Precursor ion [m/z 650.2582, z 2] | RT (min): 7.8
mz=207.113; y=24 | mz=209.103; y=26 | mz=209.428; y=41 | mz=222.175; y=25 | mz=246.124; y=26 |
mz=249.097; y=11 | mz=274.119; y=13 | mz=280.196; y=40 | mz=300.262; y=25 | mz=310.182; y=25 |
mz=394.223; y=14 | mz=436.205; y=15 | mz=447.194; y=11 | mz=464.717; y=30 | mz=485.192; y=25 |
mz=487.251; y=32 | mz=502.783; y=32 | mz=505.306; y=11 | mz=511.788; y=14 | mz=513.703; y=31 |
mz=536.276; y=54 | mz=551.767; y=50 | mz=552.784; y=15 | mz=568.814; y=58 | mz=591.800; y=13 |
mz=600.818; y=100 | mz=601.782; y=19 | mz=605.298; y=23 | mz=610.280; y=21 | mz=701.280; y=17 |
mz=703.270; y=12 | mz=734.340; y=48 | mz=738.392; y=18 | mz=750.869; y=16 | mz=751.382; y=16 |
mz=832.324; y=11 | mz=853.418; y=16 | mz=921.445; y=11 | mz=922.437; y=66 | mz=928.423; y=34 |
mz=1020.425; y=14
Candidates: {"SWGHES(+79.97)PEER(+6.02)": "almost certain"}
Chemical formula: C45[13C]6H73N16O22P
Monoisotopic mass: 1298.5024 Da
Mass error: -0.4 ppm
Matched intensity: 32%
Backbone bonds with an ion: 6 of 9
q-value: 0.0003
From protein: G patch domain-containing protein 8 (GPATCH8, Q9UKJ3)
Protein's organism: Homo sapiens
Order not shown by the fragments: S1-W2, P7-E8, E9-R10
Peak labels:
mz=207.113; y=24; ion=unassigned | mz=209.103; y=26; ion=unassigned | mz=209.428; y=41; ion=unassigned | mz=222.175; y=25; ion=unassigned | mz=246.124; y=26; ion=a(2) |
mz=249.097; y=11; ion=unassigned | mz=274.119; y=13; ion=b(2) | mz=280.196; y=40; ion=unassigned | mz=300.262; y=25; ion=unassigned | mz=310.182; y=25; ion=y(2) |
mz=394.223; y=14; ion=unassigned | mz=436.205; y=15; ion=y(7)-H3PO4^2 | mz=447.194; y=11; ion=unassigned | mz=464.717; y=30; ion=y(8)-H3PO4^2 | mz=485.192; y=25; ion=y(7)^2 |
mz=487.251; y=32; ion=unassigned | mz=502.783; y=32; ion=unassigned | mz=505.306; y=11; ion=unassigned | mz=511.788; y=14; ion=unassigned | mz=513.703; y=31; ion=y(8)^2 |
mz=536.276; y=54; ion=y(4) | mz=551.767; y=50; ion=unassigned | mz=552.784; y=15; ion=unassigned | mz=568.814; y=58; ion=unassigned | mz=591.800; y=13; ion=unassigned |
mz=600.818; y=100; ion=unassigned | mz=601.782; y=19; ion=unassigned | mz=605.298; y=23; ion=y(5)-H3PO4 | mz=610.280; y=21; ion=unassigned | mz=701.280; y=17; ion=unassigned |
mz=703.270; y=12; ion=y(5) | mz=734.340; y=48; ion=y(6)-H3PO4 | mz=738.392; y=18; ion=unassigned | mz=750.869; y=16; ion=unassigned | mz=751.382; y=16; ion=unassigned |
mz=832.324; y=11; ion=y(6) | mz=853.418; y=16; ion=unassigned | mz=921.445; y=11; ion=unassigned | mz=922.437; y=66; ion=unassigned | mz=928.423; y=34; ion=y(8)-H3PO4 |
mz=1020.425; y=14; ion=unassigned

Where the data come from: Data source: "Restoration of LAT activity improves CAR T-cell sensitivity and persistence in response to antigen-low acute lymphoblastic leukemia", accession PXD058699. Organism of origin: Homo sapiens. Digest: trypsin. MS2 spectra: HCD, acquired on Q Exactive HF-X.